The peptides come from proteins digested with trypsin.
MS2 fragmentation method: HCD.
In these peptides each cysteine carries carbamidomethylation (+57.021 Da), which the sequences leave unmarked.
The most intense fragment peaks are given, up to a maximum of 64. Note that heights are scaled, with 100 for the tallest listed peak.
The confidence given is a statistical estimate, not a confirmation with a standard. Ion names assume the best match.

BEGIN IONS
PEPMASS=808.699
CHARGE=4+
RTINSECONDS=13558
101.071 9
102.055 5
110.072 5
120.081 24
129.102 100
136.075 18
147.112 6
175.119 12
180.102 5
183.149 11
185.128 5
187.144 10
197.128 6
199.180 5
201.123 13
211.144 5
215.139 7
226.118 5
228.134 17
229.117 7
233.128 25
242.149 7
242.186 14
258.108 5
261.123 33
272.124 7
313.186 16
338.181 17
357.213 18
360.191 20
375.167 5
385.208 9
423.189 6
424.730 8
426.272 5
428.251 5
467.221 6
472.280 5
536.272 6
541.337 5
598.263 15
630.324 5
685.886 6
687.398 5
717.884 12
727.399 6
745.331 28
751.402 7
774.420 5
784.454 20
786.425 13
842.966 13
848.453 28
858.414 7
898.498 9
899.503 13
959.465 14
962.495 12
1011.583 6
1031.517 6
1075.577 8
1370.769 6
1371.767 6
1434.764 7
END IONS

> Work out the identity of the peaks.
[(147.112, "y1 +K"), (423.189, "y3 +M(+15.99)E"), (536.272, "y4 +L"), (751.402, "y6 +SK"), (848.453, "y7 +P"), (424.730, "y7²⁺"), (962.495, "y8 +N"), (1075.577, "y9 +L"), (1434.764, "y12 +PYV"), (717.884, "y12²⁺"), (774.420, "y13²⁺ +I"), (242.186, "b2 +LK"), (357.213, "b3 +D"), (541.337, "b5 +IA"), (727.399, "b7 +GE"), (786.425, "b14²⁺"), (842.966, "b15²⁺ +L"), (899.503, "b16²⁺ +I"), (129.102, "y1-H2O"), (687.398, "y6-CH4SO"), (784.454, "y7-CH4SO"), (898.498, "y8-CH4SO"), (1011.583, "y9-CH4SO"), (1370.769, "y12-CH4SO"), (685.886, "y12-CH4SO²⁺"), (242.149, "internal IAG"), (258.108, "internal AGE"), (313.186, "internal LQA"), (360.191, "internal PYV"), (426.272, "internal LQAL"), (428.251, "internal KDIA"), (101.071, "immonium Q"), (102.055, "immonium E"), (120.081, "immonium F"), (136.075, "immonium Y"), (1371.767, "y12-CH4SO isotope")]

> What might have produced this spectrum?
LKDIAGEFKEQLQALIPYVLNPSKLM(+15.99)EK
Confidence: 99%